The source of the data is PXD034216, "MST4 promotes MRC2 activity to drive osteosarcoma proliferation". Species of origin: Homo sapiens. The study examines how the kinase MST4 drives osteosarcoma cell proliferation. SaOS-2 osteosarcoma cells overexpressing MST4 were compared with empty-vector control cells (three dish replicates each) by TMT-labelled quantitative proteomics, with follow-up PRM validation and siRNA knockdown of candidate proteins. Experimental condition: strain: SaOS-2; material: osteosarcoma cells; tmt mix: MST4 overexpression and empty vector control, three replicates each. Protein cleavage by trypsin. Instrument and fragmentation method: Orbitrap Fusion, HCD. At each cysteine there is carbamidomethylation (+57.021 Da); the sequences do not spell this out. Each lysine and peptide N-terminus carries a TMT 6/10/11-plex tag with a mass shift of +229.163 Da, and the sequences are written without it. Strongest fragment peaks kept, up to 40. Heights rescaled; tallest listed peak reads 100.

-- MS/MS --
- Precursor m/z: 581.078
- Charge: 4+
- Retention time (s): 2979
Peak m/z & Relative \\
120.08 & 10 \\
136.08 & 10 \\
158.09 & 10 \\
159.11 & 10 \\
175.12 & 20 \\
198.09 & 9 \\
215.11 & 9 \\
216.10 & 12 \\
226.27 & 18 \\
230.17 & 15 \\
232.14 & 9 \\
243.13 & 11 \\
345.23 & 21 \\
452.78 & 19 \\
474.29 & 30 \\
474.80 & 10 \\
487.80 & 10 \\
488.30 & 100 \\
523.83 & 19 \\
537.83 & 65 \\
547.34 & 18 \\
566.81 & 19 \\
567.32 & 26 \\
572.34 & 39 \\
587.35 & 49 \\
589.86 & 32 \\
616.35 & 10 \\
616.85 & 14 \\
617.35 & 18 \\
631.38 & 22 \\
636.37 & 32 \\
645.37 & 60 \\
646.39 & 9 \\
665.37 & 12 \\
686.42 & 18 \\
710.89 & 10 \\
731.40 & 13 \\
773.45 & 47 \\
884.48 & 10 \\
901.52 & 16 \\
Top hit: KTESAVSQMQSVIELGR
Confidence: 99%
Monoisotopic mass: 2320.2826 Da
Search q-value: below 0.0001
Protein: Isoleucine--tRNA ligase, cytoplasmic (IARS1, P41252)
Organism: Homo sapiens
Residues whose order the peaks leave open: K1-S4, S7-Q8, I13-E14
Fragment annotation: 175.12 y1 | 232.14 y2 | 345.23 y3 | 587.35 y5 | 686.42 y6 | 773.45 y7 | 901.52 y8 | 452.78 b4++ | 488.30 b5++ | 537.83 b6++ | 645.37 b8++ | 710.89 b9++ | 158.09 y1-NH3 | 215.11 y2-NH3 | 884.48 y8-NH3 | 572.34 b7-H2O++ | 636.37 b8-H2O++ | 198.09 SQ-H2O internal | 216.10 SQ internal | 243.13 IE internal | 230.17 cleaved tag